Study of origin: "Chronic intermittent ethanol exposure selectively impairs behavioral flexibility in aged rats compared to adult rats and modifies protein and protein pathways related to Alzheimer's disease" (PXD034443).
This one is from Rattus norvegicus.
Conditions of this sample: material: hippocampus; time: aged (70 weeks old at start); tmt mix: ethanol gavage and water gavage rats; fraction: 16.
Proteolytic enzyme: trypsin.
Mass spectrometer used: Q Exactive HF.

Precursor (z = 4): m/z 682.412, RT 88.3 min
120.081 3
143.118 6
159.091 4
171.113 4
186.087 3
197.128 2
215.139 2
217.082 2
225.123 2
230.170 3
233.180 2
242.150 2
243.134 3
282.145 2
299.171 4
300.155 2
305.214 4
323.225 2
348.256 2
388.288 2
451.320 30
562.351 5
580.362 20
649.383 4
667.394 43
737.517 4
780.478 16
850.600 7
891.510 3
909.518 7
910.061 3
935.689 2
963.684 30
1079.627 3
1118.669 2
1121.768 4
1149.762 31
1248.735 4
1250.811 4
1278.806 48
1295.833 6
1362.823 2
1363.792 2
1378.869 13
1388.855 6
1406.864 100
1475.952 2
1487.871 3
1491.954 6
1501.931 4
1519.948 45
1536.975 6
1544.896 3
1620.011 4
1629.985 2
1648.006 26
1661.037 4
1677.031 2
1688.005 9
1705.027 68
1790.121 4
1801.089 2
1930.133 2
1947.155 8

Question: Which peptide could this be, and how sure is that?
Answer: (+304.21)-K(+304.21)LLWEQLQGLELSEK(+304.21)
How sure: high, 99%

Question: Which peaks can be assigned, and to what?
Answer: b6 1406.864, b9 1705.027, b5 1278.806, b7 1519.948, y3 667.394, b4 1149.762, y1 451.320, b3 963.684, b8 1648.006, y2 580.362, y4 780.478, a6 1378.869, b9-NH3 1688.005, b11 1947.155, y5 909.518, b2 850.600, internal-GL-CO 143.118, a7 1491.954, b6-H2O 1388.855, y2-H2O 562.351, a8 1620.011, b7-H2O 1501.931, a5 1250.811, a4 1121.768, cleaved tag 305.214, internal-GL 171.113, b1 737.517, y3-H2O 649.383, imm. W 159.091, internal-LQG 299.171, y7 1079.627, y5-H2O 891.510, internal-LE 243.134, internal-QG 186.087, internal-QL 242.150, internal-LE-CO 215.139, b11-NH3 1930.133, b10-NH3 1801.089, b8-H2O 1629.985, internal-GLE-H2O 282.145, internal-GLE 300.155, a3 935.689, internal-SE 217.082, a9 1677.031, internal-LE-H2O 225.123

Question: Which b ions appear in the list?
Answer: b1, b2, b3, b4, b5, b6, b7, b8, b9 and b11.

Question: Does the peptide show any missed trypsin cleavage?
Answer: 1, on the C-terminal side of K1.

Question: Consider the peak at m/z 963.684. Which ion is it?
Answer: The signal at m/z 963.684 is annotated b3: the first 3 residues (KLL), charge 1+.

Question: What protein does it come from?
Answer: GRIP1 associated protein 1 (Gripap1, A0A8I6ARM9), residues 200 to 214.